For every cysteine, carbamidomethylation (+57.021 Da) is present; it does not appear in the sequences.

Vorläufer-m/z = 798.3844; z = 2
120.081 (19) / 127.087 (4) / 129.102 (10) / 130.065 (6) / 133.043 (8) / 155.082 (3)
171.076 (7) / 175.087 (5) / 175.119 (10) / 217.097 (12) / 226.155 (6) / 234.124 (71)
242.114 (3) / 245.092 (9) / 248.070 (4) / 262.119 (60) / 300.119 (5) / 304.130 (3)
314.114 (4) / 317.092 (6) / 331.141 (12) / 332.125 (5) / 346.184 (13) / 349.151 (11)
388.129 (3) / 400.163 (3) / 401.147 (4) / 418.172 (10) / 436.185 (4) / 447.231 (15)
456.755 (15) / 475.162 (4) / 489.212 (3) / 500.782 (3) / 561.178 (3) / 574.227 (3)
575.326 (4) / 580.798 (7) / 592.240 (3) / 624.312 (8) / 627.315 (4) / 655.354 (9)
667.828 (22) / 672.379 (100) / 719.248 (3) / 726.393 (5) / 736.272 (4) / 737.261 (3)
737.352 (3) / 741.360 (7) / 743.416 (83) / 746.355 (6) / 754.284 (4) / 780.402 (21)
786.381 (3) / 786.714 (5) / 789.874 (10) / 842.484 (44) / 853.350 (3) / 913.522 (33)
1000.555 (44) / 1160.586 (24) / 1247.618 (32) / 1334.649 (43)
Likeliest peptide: NFSSCSAVAPKTGNR (prob. 99%)
Mods: only the fixed ones | Observed mass: 1594.754 Da
Assignments: 175.119: y1, 346.184: y3, 447.231: y4, 575.326: y5, 672.379: y6, 743.416: y7, 842.484: y8, 913.522: y9, 1000.555: y10, 500.782: y10 2+, 1160.586: y11, 580.798: y11 2+, 1247.618: y12, 624.312: y12 2+, 1334.649: y13, 667.828: y13 2+, 741.360: y14 2+, 262.119: b2, 349.151: b3, 436.185: b4, 754.284: b7, 853.350: b8, 655.354: y6-NH3, 726.393: y7-NH3, 245.092: b2-NH3, 331.141: b3-H2O, 332.125: b3-NH3, 418.172: b4-H2O, 736.272: b7-H2O, 737.261: b7-NH3, 234.124: a2, 789.874: precursor-NH3 2+, 226.155: int PK, 248.070: int SC, 120.081: Imm-F, 133.043: Imm-C(cam)

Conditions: The sample was taken from Homo sapiens. Recorded for this sample: method: Q Exactive, nanoUPLC C18, data-dependent MS/MS; material: archaeological dental calculus; extract: FASP tryptic peptides. Proteins were proteolysed with trypsin. Ions fragmented via HCD.